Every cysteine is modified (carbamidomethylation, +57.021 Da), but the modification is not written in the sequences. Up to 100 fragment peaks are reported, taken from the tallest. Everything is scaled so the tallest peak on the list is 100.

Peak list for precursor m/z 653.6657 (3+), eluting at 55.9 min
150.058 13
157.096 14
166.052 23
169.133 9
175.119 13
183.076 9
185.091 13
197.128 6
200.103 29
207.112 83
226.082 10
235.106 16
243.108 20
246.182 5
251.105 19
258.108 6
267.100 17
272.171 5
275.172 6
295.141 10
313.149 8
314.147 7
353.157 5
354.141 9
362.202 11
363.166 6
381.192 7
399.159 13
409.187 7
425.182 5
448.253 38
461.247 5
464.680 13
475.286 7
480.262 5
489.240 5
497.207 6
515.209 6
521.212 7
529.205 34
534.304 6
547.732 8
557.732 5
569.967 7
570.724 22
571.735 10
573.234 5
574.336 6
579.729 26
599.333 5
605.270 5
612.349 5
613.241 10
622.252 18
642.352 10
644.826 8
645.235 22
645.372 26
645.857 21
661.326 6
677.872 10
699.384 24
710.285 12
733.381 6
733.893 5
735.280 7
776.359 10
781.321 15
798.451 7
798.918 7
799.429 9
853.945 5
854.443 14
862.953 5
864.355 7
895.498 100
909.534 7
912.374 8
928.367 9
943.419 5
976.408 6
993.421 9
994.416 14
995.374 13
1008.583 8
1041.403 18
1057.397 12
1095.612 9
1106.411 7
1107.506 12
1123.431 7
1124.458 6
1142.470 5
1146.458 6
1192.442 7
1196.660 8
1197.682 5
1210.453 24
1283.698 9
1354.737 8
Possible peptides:
- SFQNQASTSLPVSHISQK | 99%
Mass error: -5.3 ppm
Explained intensity: 34%
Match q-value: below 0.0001
Order not shown by the fragments: S1-F2, N4-Q5, Q17-K18
Peaks accounted for:
207.112 a2
235.106 b2
275.172 y2
314.147 int(NQA)
362.202 y3
363.166 b3
448.253 y8^2
475.286 y4
534.304 int(PVSHI)
605.270 b5
612.349 y5
642.352 y12^2
677.872 y13^2
699.384 y6
733.381 y14-17^2
798.451 y7
798.918 y15^2
853.945 y16-18^2
854.443 y16-17^2
862.953 y16^2
895.498 y8
1008.583 y9
1095.612 y10
1196.660 y11
1283.698 y12
1354.737 y13

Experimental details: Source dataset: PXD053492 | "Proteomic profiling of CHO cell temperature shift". This one is from Cricetulus griseus. Conditions of this sample: strain: CHO-K1 (monoclonal antibody producing); material: cells; medium: SFM-II; treatment: temperature shift to 31 °C. Proteolysis was carried out with trypsin. Instrument = Orbitrap Eclipse; fragmentation = HCD.